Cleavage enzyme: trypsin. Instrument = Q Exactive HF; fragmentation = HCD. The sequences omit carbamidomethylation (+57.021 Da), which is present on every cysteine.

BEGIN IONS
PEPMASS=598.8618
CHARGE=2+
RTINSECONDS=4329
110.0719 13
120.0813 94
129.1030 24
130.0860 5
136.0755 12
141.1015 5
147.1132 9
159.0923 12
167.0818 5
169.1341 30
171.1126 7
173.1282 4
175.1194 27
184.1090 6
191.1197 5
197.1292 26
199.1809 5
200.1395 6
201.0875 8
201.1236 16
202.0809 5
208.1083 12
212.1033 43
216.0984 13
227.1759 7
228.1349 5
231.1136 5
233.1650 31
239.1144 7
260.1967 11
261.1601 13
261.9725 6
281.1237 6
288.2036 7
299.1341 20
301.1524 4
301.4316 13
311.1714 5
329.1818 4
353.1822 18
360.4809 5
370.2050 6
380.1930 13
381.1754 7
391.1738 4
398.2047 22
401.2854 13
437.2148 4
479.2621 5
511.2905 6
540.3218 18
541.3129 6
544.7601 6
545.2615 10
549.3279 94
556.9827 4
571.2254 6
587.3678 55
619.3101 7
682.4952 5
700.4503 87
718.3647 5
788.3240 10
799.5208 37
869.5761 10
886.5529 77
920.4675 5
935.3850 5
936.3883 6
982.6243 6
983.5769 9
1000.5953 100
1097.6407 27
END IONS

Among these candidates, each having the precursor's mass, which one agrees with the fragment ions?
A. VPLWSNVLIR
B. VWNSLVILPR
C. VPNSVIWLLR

C.

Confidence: 99%
Fragment ions:
159.0923	imm. W
169.1341	a2
175.1194	y1
184.1090	int PN-CO
197.1292	b2
199.1809	int LL-CO
202.0809	int NS
212.1033	int PN
227.1759	int LL
281.1237	int PNS-H2O
288.2036	y2
299.1341	int PNS
301.1524	int NSV
311.1714	b3
380.1930	b4-H2O
381.1754	b4-NH3
398.2047	b4
401.2854	y3
479.2621	b5-H2O
511.2905	int PNSVI
540.3218	y9-H2O^2+
549.3279	y9^2+
587.3678	y4
700.4503	y5
799.5208	y6
886.5529	y7
983.5769	y8-NH3
1000.5953	y8
1097.6407	y9